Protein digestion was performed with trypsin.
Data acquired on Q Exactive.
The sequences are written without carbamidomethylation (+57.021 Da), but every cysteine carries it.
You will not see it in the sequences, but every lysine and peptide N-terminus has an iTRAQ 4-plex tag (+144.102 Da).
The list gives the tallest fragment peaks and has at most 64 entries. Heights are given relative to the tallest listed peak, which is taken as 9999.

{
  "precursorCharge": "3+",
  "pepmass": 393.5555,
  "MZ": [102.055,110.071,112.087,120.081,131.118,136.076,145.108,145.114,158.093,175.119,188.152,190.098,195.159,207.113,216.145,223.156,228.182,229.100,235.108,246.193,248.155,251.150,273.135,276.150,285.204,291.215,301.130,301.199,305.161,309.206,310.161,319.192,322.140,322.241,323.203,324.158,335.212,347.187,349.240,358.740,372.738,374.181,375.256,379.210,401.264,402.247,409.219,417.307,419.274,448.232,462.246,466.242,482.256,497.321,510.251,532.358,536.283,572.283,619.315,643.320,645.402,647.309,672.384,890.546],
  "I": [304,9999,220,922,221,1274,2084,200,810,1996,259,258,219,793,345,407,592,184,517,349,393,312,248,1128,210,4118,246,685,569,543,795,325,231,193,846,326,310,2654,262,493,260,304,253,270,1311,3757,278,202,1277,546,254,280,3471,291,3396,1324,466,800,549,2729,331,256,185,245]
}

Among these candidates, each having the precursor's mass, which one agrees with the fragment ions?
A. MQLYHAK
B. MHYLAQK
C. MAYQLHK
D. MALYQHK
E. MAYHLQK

Candidate E. In terms of matched b and y ions, the counts are 3 for A, 3 for B, 5 for C, 3 for D and 9 for E.

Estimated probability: 0.90
Labelled peaks:
110.07 → H immonium
136.08 → Y immonium
145.11 → whole tag
207.11 → int AY-CO
223.16 → int HL-CO
235.11 → int AY
248.16 → a1
251.15 → int HL
273.14 → int YH-CO
276.15 → b1
291.22 → y1
301.13 → int YH
319.19 → a2
324.16 → b4 2+
335.21 → y4 2+
347.19 → b2
379.21 → int HLQ
401.26 → y2-H2O
402.25 → y2-NH3
419.27 → y2
482.26 → a3
510.25 → b3
532.36 → y3
619.32 → a4
647.31 → b4